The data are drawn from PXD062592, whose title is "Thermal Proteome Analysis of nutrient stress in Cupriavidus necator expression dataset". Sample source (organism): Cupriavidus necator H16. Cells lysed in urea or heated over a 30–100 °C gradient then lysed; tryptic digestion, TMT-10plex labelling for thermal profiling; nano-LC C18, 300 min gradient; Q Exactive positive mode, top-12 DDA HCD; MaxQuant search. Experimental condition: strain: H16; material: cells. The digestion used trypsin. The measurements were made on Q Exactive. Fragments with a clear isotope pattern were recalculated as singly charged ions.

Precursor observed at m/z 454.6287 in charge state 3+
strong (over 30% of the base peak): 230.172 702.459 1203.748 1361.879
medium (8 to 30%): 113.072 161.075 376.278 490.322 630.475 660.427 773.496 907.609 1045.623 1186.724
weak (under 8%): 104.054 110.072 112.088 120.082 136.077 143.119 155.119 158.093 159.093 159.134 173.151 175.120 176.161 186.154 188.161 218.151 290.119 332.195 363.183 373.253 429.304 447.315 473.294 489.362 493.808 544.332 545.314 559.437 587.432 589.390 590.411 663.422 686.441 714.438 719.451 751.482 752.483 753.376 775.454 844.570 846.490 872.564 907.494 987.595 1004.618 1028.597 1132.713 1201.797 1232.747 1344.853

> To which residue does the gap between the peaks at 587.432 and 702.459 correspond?
The match is aspartate (D): gap 115.027, residue mass 115.027.

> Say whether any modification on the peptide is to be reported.
Yes. Present: a TMT 6/10/11-plex tag on the N-terminus, a TMT 6/10/11-plex tag on K1 and a TMT 6/10/11-plex tag on K7.

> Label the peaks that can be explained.
376.278 is y1, 490.322 is y3, 589.390 is y4, 660.427 is y5, 775.454 is y6, 587.432 is b1, 702.459 is b2, 773.496 is b3, 872.564 is b4, 493.808 is b6++, 473.294 is y3-NH3, 559.437 is a1, 844.570 is a4, 1361.879 is precursor, 230.172 is cleaved tag

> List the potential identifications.
[TMT6plex]-K[TMT6plex]DAVGGK[TMT6plex]
Confidence: 0.99

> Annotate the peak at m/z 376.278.
The ion y1 gives the peak at m/z 376.278; it corresponds to the last residue (K), charge 1+.

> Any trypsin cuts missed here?
1 found, after K1.